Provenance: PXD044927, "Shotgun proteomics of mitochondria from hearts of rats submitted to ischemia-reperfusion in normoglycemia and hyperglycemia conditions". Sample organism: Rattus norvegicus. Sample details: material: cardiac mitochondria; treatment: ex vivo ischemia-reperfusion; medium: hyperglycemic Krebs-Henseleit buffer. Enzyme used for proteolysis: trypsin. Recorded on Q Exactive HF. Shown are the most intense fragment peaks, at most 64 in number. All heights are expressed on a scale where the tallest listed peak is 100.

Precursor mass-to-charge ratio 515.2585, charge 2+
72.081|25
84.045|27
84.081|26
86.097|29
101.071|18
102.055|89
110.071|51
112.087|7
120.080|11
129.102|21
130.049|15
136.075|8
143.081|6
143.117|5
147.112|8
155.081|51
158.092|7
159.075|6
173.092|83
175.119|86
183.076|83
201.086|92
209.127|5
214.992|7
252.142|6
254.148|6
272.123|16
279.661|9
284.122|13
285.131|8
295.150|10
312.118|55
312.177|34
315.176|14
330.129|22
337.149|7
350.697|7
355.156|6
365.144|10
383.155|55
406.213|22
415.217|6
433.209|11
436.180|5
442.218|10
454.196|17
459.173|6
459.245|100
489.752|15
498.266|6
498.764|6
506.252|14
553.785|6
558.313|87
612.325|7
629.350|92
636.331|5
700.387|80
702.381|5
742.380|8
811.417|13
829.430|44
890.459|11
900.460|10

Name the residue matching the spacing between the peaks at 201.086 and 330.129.
Here the gap is 129.043, a match for glutamate (E) with its residue mass of 129.043.

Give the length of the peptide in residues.
Number of residues: 9.

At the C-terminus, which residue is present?
Arginine, i.e. R.

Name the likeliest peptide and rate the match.
EAEAAVFHR (0.99)

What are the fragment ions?
459.245	y(3)
629.350	y(5)
201.086	b(2)
102.055	a(1)
558.313	y(4)
175.119	y(1)
173.092	a(2)
183.076	b(2)-H2O
700.387	y(6)
312.118	b(3)-H2O
383.155	b(4)-H2O
110.071	imm H
829.430	y(7)
312.177	y(2)
84.045	imm E-H2O
72.081	imm V
330.129	b(3)
406.213	y(7)-H2O^2
454.196	b(5)-H2O
272.123	internal-AEA
506.252	parent-H2O^2
315.176	y(5)^2
811.417	y(7)-H2O
120.080	imm F
442.218	y(3)-NH3
295.150	y(2)-NH3
900.460	y(8)
279.661	y(4)^2
612.325	y(5)-NH3
158.092	y(1)-NH3
350.697	y(6)^2
112.087	imm R-NH3
143.081	internal-AA
415.217	y(7)^2